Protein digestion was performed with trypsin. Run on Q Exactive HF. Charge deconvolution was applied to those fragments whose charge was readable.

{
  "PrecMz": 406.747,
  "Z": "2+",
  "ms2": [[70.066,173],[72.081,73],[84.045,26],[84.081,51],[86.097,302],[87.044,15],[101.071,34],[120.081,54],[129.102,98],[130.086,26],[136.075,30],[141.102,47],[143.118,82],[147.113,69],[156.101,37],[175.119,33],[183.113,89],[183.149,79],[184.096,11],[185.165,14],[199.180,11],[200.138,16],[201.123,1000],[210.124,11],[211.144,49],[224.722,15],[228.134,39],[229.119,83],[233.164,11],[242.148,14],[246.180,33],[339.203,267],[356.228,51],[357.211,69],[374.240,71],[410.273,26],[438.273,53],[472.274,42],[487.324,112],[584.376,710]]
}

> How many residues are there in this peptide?
7 amino acid residues.

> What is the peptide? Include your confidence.
DLPLQVK
How sure: near certain

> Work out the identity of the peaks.
- 70.066: imm(P)
- 72.081: imm(V)
- 84.045: imm(Q-NH3)
- 84.081: imm(K-NH3)
- 86.097: imm(L/I)
- 101.071: imm(Q)
- 129.102: y1-H2O
- 130.086: y1-NH3
- 147.113: y1
- 183.149: internal LP-CO
- 200.138: internal QV-CO
- 201.123: a2
- 211.144: internal LP
- 228.134: internal QV
- 229.119: b2
- 242.148: internal LQ
- 246.180: y2
- 339.203: internal PLQ
- 356.228: y3-H2O
- 357.211: y3-NH3
- 374.240: y3
- 438.273: internal PLQV
- 487.324: y4
- 584.376: y5

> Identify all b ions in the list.
b2.